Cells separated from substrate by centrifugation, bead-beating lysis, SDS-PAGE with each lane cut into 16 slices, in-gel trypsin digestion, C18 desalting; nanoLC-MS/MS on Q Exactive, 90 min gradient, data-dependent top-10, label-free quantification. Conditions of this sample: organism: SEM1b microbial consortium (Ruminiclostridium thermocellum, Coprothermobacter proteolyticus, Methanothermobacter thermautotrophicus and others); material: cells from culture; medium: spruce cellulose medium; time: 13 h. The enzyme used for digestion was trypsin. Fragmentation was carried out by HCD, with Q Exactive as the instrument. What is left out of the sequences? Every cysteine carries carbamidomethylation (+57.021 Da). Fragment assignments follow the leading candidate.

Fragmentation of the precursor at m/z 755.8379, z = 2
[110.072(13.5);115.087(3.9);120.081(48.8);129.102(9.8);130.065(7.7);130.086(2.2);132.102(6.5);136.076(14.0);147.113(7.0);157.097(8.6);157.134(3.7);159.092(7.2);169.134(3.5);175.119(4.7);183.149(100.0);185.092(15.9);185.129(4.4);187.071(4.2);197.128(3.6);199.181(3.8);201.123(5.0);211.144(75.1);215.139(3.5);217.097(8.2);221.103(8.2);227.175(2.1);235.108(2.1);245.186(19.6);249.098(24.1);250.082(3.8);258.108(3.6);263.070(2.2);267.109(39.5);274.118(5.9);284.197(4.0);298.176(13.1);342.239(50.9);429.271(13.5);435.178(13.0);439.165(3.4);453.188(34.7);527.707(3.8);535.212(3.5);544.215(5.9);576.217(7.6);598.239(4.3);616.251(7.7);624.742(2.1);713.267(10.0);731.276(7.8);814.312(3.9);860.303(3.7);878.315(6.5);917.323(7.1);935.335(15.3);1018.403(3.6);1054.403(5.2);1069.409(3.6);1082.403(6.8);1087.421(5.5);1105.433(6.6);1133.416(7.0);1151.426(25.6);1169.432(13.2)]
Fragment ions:
132.102  y1
245.186  y2
342.239  y3
429.271  y4
267.109  b2
453.188  b3
616.251  b4
731.276  b5
878.315  b6
935.335  b7
1082.403  b8
1169.432  b9
227.175  y2-H2O
249.098  b2-H2O
435.178  b3-H2O
598.239  b4-H2O
713.267  b5-H2O
814.312  b6-CH4SO
860.303  b6-H2O
917.323  b7-H2O
1018.403  b8-CH4SO
1105.433  b9-CH4SO
1151.426  b9-H2O
576.217  b9-H2O++
624.742  b10-H2O++
1054.403  a8
157.097  int SP-CO
183.149  int PL-CO
185.092  int SP
211.144  int PL
217.097  int FS-H2O
235.108  int FS
263.070  int DM[Oxidation]
298.176  int SPL
439.165  int M[Oxidation]GFS
110.072  Imm-H
120.081  Imm-F
136.076  Imm-Y
159.092  Imm-W
Best match: EHWYDM[Oxidation]GFSPLL (0.99)
Precursor error: +0.9 ppm
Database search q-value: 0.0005
Species: Coprothermobacter proteolyticus
Neutral mass: 1509.661 Da
Stretches of unproven order: E1-H2